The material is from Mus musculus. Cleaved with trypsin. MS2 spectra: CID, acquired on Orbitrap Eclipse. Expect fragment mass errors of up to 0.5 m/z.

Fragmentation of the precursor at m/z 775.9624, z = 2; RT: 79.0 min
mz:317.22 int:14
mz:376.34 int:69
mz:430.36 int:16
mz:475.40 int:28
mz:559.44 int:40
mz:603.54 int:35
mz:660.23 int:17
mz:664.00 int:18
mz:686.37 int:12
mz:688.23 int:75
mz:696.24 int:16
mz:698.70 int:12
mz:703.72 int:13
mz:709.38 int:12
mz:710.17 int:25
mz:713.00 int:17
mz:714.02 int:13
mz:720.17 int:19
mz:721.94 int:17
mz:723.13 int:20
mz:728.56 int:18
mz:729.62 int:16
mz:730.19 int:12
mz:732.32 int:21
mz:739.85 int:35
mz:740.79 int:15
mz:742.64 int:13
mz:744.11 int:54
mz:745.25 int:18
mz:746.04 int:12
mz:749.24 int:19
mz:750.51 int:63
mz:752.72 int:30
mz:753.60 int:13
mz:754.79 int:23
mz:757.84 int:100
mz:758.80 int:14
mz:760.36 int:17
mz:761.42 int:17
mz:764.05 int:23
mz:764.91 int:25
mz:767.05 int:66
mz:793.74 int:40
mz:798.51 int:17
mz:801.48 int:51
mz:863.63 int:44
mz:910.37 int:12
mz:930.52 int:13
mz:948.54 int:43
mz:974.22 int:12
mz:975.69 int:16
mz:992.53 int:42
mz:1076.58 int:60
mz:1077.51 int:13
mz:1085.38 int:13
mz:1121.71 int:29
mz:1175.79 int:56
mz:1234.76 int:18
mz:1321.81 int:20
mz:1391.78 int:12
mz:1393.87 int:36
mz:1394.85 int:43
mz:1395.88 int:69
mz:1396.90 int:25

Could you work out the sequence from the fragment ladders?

Given a precursor m/z of 775.9624 and a charge of 2+, the neutral mass equals 1549.910 Da.

From a start of water plus a proton (19.018), the y ions read from the C-terminal end:
y1 376.34: +357.32 = K(+229.16)
y2 475.40: +99.06 = V
y3 603.54: +128.14 = Q
y4 750.51: +146.97 = F
y5 863.63: +113.12 = L/I
y6 992.53: +128.90 = E
y7 1121.71: +129.18 = E
y8 1234.76: +113.05 = L/I
From the last y ion to the whole peptide (MH+): 316.16 = S with the terminal +229.16

Stepping through the b ions from the N-terminus, beginning from a proton (1.007):
b1 317.22: +316.21 = S with the terminal +229.16
b2 430.36: +113.14 = L/I
b3 559.44: +129.08 = E
b5 801.48: +242.04 = a gap consistent with E + L/I, or N + Q
b6 948.54: +147.06 = F
b7 1076.58: +128.04 = Q
b8 1175.79: +99.21 = V
The last b ion falls 357.12 short of MH+ minus water, which corresponds to K(+229.16)

The sequence assigned to this spectrum is [TMT6plex]-SLEELFQVK[TMT6plex], and its computed mass is 1549.912 Da. The steps do not tell L from I, so the letters chosen there are not shown by the ladders.

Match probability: 99%
Fragment matches:
317.22: b1
376.34: y1
430.36: b2
475.40: y2
559.44: b3
603.54: y3
750.51: y4
767.05: precursor-18^2+
801.48: b5
863.63: y5
930.52: b6-18
948.54: b6
992.53: y6
1076.58: b7
1077.51: b7 M+1
1121.71: y7
1175.79: b8
1234.76: y8